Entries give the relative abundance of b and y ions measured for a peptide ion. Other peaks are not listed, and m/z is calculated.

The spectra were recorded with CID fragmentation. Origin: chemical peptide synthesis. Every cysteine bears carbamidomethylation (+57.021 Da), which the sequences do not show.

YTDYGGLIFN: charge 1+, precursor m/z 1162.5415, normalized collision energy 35
(380.145,212) = b3;
(393.213,328) = y3;
(506.297,583) = y4;
(543.209,275) = b4;
(563.319,191) = y5;
(600.230,109) = b5;
(620.340,544) = y6;
(657.251,242) = b6;
(770.336,3684) = b7;
(783.404,821) = y7;
(883.420,9999) = b8;
(898.430,585) = y8;
(999.478,230) = y9;
(1030.488,7411) = b9

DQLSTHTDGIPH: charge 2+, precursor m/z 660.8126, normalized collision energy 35
(244.093,1427) = b2;
(253.130,4570) = y2;
(320.158,31) = y6 2+;
(341.661,83) = b6 2+;
(357.177,1119) = b3;
(366.214,250) = y3;
(388.688,656) = y7 2+;
(423.235,1571) = y4;
(439.212,296) = y8 2+;
(444.209,478) = b4;
(478.209,38) = b9 2+;
(482.728,946) = y9 2+;
(534.751,348) = b10 2+;
(538.262,1376) = y5;
(539.270,1980) = y10 2+;
(545.257,828) = b5;
(583.278,1213) = b11 2+;
(603.299,3278) = y11 2+;
(639.310,3967) = y6;
(682.315,550) = b6;
(776.369,1348) = y7;
(783.363,1182) = b7;
(877.416,471) = y8;
(898.390,1687) = b8;
(955.412,1014) = b9;
(964.448,2773) = y9;
(1068.496,9999) = b10;
(1077.532,1577) = y10;
(1165.548,1514) = b11

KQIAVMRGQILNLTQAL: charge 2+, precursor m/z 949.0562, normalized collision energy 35
(331.198,150) = y3;
(370.245,84) = b3;
(432.245,318) = y4;
(441.282,151) = b4;
(540.350,437) = b5;
(545.329,226) = y5;
(563.332,94) = b10 2+;
(619.874,212) = b11 2+;
(659.372,455) = y6;
(671.391,425) = b6;
(676.895,308) = b12 2+;
(679.385,43) = y12 2+;
(728.919,281) = y13 2+;
(733.437,1734) = b13 2+;
(764.437,164) = y14 2+;
(772.456,499) = y7;
(783.961,2226) = b14 2+;
(827.492,1127) = b7;
(847.990,5576) = b15 2+;
(883.509,9999) = b16 2+;
(884.513,1324) = b8;
(885.009,1324) = y16 2+;
(885.540,884) = y8;
(1012.572,1173) = b9;
(1013.599,410) = y9;
(1070.620,118) = y10;
(1125.656,2071) = b10;
(1226.722,513) = y11;
(1238.740,2751) = b11;
(1352.783,1086) = b12;
(1357.762,756) = y12;
(1456.830,290) = y13;
(1465.867,1324) = b13;
(1527.868,413) = y14;
(1566.915,726) = b14;
(1640.952,398) = y15;
(1694.973,13) = b15;
(1769.010,44) = y16

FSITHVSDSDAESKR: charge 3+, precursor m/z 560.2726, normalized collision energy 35
(175.119,366) = y1;
(235.108,729) = b2;
(260.148,236) = y4 2+;
(293.653,109) = b5 2+;
(295.666,851) = y5 2+;
(303.214,302) = y2;
(343.187,117) = b6 2+;
(348.192,218) = b3;
(353.180,222) = y6 2+;
(390.246,1039) = y3;
(396.696,1329) = y7 2+;
(449.239,9999) = b4;
(454.209,435) = y8 2+;
(487.733,746) = b9 2+;
(497.725,1550) = y9 2+;
(519.289,1498) = y4;
(545.246,1284) = b10 2+;
(547.260,1505) = y10 2+;
(580.765,303) = b11 2+;
(586.298,704) = b5;
(590.326,731) = y5;
(615.789,2834) = y11 2+;
(645.286,324) = b12 2+;
(666.313,3825) = y12 2+;
(685.367,453) = b6;
(688.802,477) = b13 2+;
(705.353,450) = y6;
(722.855,2724) = y13 2+;
(752.849,291) = b14 2+;
(766.371,2917) = y14 2+;
(772.399,354) = b7;
(792.385,378) = y7;
(887.426,417) = b8;
(907.412,232) = y8;
(974.458,795) = b9;
(994.444,491) = y9;
(1089.485,339) = b10;
(1093.512,157) = y10;
(1230.571,28) = y11;
(1289.564,31) = b12;
(1376.596,18) = b13